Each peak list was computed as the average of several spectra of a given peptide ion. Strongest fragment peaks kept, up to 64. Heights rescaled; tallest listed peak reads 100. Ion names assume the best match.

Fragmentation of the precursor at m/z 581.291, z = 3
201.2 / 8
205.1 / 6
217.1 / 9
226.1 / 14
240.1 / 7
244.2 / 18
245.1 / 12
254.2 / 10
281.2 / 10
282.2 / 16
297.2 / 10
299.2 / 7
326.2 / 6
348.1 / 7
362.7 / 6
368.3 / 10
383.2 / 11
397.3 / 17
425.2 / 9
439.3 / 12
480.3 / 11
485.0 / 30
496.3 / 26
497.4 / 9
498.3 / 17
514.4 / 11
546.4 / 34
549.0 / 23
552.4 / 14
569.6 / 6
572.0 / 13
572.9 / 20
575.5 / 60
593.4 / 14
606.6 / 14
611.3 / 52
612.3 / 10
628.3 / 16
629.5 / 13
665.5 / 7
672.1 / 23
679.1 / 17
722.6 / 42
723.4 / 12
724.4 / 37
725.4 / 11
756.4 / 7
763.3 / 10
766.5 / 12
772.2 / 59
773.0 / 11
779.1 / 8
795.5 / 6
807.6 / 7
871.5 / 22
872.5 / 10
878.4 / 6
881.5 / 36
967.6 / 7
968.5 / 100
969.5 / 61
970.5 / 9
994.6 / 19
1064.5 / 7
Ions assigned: [(425.2, "y3 +YSR"), (496.3, "y4 +A"), (611.3, "y5 +N[Deamidated]"), (724.4, "y6 +L"), (362.7, "y6 2+"), (968.5, "y8 +PF"), (485.0, "y8 2+"), (549.0, "y9 2+ +K"), (606.6, "y10 2+ +D"), (672.1, "y11 2+ +M"), (722.6, "y12 2+ +T"), (772.2, "y13 2+ +V"), (807.6, "y14 2+ +A"), (299.2, "b3 +QAV"), (244.2, "y2-H2O"), (281.2, "b3-H2O"), (282.2, "b3-NH3"), (383.2, "b4-NH3"), (628.3, "b6-H2O"), (756.4, "b7-H2O"), (871.5, "y7 or b8"), (575.5, "p-H2O 3+"), (497.4, "y4 isotope"), (612.3, "y5 isotope"), (725.4, "y6 isotope"), (969.5, "y8 isotope")]
Call: QAVTMDKPFLN[Deamidated]AYSR
Confidence in the match: 99%
Modified residues: deamidation on N11
Calculated monoisotopic mass: 1740.8505 Da
Intensity explained: 60%
Bonds covered: 11 of 14
Protein's organism: Escherichia coli

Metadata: Origin (species): Escherichia coli. MS/MS fragmentation: HCD. Fragment m/z values are accurate only to about 0.5.